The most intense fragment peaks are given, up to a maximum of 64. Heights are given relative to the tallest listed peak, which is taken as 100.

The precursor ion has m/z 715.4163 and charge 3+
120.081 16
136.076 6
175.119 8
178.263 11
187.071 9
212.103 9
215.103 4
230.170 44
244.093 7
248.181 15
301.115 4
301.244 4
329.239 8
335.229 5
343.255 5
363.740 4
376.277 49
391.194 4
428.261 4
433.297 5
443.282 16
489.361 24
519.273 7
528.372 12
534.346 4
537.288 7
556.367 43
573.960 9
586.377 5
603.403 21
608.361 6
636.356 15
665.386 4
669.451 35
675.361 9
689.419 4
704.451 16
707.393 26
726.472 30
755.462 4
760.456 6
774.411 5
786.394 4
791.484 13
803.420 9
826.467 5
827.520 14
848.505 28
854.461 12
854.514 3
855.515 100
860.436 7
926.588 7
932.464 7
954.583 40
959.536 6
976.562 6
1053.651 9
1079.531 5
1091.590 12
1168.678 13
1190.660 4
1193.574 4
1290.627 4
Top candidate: (tmt)-VNIIGEVVDQGSTNLK(tmt), very high, 99%
Modifications: a TMT 6/10/11-plex tag on the N-terminus and a TMT 6/10/11-plex tag on K16
Elemental formula: C88[13C]8H164N22[15N]2O30
Precursor mass error: +0.8 ppm
Share of listed intensity explained: 71%
Bonds covered: 15 of 15
Matched peaks: 187.07 is internal-GE, 215.10 is internal-VD, 230.17 is intact tag, 244.09 is internal-DQ, 301.12 is internal-DQG, 301.24 is a1, 329.24 is b1, 376.28 is y1, 443.28 is b2, 489.36 is y2, 528.37 is a3, 556.37 is b3, 586.38 is y3-NH3, 603.40 is y3, 636.36 is y10-H2O++, 669.45 is b4, 704.45 is y4, 726.47 is b5, 791.48 is y5, 827.52 is a6, 848.51 is y6, 855.52 is b6, 926.59 is a7, 954.58 is b7, 959.54 is y7-NH3, 976.56 is y7, 1053.65 is b8, 1091.59 is y8, 1168.68 is b9, 1190.66 is y9

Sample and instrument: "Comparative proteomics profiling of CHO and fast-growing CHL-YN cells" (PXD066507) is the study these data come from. Material from Cricetulus griseus was analysed. Recorded for this sample: tmt channels: CHO-K1-IgG cells, CHL-YN-IgG cells, lung tissue (triplicates); fraction: 12. Proteolytic enzyme: trypsin. Note that the data were acquired on Orbitrap Fusion Lumos with HCD fragmentation.